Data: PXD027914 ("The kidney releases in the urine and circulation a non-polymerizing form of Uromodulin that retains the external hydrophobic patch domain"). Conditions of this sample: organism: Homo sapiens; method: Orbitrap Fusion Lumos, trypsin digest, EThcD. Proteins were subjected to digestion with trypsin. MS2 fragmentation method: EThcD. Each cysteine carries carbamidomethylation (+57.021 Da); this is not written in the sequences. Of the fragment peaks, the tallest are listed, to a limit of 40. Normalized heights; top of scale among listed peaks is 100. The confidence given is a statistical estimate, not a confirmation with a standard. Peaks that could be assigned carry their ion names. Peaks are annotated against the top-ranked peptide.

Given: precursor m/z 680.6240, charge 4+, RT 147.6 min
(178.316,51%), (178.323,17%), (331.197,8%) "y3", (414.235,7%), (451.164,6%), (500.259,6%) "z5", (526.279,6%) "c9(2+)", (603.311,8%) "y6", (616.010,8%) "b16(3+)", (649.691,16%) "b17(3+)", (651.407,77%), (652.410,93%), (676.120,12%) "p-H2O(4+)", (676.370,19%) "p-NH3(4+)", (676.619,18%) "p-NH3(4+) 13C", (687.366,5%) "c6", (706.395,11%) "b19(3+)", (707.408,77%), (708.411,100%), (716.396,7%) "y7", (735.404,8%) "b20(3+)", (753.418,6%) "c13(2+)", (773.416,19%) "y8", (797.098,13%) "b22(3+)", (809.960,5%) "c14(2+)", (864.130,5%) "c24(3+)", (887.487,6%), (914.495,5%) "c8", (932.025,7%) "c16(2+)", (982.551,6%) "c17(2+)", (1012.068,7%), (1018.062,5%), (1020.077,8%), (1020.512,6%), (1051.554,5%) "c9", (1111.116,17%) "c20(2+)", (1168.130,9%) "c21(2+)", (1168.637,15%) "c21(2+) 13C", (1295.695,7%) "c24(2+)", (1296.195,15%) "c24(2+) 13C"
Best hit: IKEDPSLNHDILLIMLTGISNAPSK
ID confidence: confident
Not ruled out: n/a
Modifications: none
Formula: C120H203N31O38S
Error: +1.6 ppm
Matched intensity: 37%
Backbone bonds with an ion: 13 of 24
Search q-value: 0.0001
Measured neutral mass: 2718.467 Da
Order taken from the database: I1-S6, L7-N8, D10-L13, M15-L16, P23-S24